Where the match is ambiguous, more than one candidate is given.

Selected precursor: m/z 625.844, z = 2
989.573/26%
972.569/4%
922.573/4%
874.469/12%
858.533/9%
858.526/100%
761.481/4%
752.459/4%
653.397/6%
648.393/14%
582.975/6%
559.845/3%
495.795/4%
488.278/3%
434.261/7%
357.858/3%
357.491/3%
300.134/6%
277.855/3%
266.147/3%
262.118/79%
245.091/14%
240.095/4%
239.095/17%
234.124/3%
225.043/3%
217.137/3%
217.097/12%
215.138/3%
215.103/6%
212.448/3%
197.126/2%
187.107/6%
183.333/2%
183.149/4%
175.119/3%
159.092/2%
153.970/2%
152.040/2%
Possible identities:
  FNMPLTISSLK (0.99)
Molecular formula: C57H95N13O16S; Theoretical neutral mass: 1249.6740 Da; Backbone bonds with an ion: 5 of 10; Neutral mass: 1249.673 Da
Fragment assignments: {"262.12": "b2", "989.57": "y9", "648.39": "y6", "245.09": "b2-NH3", "858.53": "y8", "434.26": "y4", "761.48": "y7", "234.12": "a2"}

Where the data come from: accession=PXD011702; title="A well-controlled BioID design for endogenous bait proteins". Taxon: Homo sapiens. The study develops a BioID proximity-labelling design for endogenous p53 in which a T2A-BirA* module is knocked into the TP53 locus and a base editor converts T2A cleavage into a p53-BirA* fusion, giving isogenic control and bait populations. Endogenous-design samples are compared with forced overexpression of p53-BirA* and parental controls by label-free quantification after doxorubicin treatment, in biological triplicate. HCT116 cells, doxorubicin 1 µM and biotin 50 µM for 24 h, RIPA lysis, streptavidin bead enrichment of biotinylated proteins, on-bead trypsin digestion, label-free LC-MS/MS on Q Exactive (HCD). Experimental condition: strain: HCT116; material: cells; treatment: doxorubicin and biotin; dose: doxorubicin 1 µM; biotin 50 µM; time: 24 h; medium: McCoy's 5A with dialyzed FBS; extract: streptavidin enrichment of biotinylated proteins. Proteins were cut into peptides with trypsin. These spectra were measured on Q Exactive. These are deconvoluted peaks, so an ion of higher charge, the precursor included, can appear at its 1+ m/z.